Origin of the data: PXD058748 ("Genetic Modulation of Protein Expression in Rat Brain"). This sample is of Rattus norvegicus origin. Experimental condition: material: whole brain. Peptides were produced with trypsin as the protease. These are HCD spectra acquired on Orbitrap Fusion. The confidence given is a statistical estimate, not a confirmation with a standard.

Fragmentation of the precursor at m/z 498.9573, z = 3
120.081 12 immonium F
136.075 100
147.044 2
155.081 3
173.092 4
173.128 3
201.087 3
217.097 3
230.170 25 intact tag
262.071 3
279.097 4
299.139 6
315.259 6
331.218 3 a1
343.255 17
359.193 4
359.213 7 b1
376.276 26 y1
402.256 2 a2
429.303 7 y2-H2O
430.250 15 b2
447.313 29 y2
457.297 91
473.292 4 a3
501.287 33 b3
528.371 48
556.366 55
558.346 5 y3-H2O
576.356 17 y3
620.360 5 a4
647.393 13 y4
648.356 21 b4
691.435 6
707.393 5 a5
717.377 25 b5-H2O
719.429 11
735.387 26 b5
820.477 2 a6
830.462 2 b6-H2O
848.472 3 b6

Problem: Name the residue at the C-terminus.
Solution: K (lysine).

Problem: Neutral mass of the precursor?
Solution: 1493.850 Da = 3 × (m/z − 1.00728).

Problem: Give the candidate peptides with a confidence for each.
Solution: (+229.16)-EAAFSLAEAK(+229.16)
Est. probability: 0.99

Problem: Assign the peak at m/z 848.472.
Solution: m/z 848.472: b6, the first 6 residues (EAAFSL), charge 1+.

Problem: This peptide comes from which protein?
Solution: V-type proton ATPase subunit D (Atp6v1d, A0A8I6A161), residues 64 to 73.

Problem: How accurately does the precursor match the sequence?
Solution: m/z (calc) = 498.9571; error = +0.4 ppm.